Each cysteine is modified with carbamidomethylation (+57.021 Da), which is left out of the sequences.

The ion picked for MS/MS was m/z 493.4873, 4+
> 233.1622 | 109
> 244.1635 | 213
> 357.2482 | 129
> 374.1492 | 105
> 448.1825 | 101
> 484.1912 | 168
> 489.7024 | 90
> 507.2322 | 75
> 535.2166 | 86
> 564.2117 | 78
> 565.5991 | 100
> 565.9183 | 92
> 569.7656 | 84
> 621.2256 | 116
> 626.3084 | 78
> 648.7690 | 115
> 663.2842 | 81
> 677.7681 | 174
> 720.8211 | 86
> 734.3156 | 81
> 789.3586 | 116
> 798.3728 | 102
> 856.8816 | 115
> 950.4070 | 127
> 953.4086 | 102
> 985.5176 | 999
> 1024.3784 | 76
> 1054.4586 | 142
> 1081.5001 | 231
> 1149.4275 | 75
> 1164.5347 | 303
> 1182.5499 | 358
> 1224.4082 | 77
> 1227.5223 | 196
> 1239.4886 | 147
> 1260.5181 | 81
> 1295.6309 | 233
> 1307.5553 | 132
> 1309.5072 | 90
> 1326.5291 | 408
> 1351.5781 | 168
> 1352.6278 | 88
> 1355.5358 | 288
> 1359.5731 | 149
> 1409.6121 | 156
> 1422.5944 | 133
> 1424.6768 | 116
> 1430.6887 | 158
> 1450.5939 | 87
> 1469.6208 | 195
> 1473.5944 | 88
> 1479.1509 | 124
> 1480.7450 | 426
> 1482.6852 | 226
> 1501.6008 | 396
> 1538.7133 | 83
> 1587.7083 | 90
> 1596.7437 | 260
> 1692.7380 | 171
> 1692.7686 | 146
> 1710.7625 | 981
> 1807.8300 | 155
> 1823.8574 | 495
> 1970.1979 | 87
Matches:
- FLDGNELTLADCNLLPK and a potassium ion in place of a proton (+37.956 Da), position not fixed by the fragments (confidence 0.90)
Protein match: Chloride intracellular channel protein 1 (CLIC1, O00299)
Interpreted peaks:
a2: 233.1622
y2: 244.1635
y3: 357.2482
y14-H2O++: 789.3586
y14++: 798.3728
y8-H2O: 950.4070
y9: 1081.5001
y10-H2O: 1164.5347
y10: 1182.5499
b11: 1227.5223
y11: 1295.6309
y12: 1424.6768
a13: 1473.5944
b13: 1501.6008
y13: 1538.7133
y15-H2O: 1692.7686
y15: 1710.7625
y16: 1823.8574

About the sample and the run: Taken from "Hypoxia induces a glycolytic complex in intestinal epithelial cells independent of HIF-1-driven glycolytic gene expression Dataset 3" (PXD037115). The sample was obtained from Homo sapiens. Conditions of this sample: strain: Caco-2; material: cells. The digesting enzyme was trypsin. Data acquired on Q Exactive. Fragment peaks have been charge-reduced to 1+ wherever their charge could be determined.